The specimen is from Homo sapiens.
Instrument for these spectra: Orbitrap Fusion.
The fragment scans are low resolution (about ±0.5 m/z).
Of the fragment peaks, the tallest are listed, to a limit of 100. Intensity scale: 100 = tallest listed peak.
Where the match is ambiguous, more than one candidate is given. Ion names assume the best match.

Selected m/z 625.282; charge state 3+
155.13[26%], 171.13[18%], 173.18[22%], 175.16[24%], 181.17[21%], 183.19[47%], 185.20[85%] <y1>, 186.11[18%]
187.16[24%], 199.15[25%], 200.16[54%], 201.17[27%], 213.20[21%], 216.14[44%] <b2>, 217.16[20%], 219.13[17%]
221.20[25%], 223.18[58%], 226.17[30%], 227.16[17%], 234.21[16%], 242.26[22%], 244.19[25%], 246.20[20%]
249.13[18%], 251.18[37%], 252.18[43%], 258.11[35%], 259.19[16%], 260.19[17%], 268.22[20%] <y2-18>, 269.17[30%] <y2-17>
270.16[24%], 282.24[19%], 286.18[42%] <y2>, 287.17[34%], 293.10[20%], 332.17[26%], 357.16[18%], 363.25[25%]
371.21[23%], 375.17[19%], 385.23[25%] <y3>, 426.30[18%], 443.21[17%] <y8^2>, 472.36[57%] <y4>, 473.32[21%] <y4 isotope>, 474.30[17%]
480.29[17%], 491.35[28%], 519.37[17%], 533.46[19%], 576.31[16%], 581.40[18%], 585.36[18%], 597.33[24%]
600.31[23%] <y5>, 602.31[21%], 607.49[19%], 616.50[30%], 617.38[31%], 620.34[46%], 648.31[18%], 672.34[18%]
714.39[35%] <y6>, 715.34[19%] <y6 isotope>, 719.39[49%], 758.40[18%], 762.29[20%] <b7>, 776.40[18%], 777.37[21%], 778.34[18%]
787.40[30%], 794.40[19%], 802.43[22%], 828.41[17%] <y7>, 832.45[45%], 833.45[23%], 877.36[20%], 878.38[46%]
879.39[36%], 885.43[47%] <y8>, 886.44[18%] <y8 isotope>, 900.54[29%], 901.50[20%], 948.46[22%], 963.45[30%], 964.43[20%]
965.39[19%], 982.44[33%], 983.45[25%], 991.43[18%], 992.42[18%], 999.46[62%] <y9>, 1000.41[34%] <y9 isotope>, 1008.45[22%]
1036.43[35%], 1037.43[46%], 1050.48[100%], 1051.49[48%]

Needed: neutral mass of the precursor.
First m/z − 1.00728, then × 3: 1872.824 Da.

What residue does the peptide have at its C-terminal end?
That is arginine (R).

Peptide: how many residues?
A total of 17 residues.

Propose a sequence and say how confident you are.
SQGDMQDLNGNNQSVTR[Label:13C(6)15N(4)]
Match confidence: confident

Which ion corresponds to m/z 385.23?
At m/z 385.23 the ion is y3, which denotes the last 3 residues (VTR), charge 1+.

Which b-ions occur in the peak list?
b2 and b7.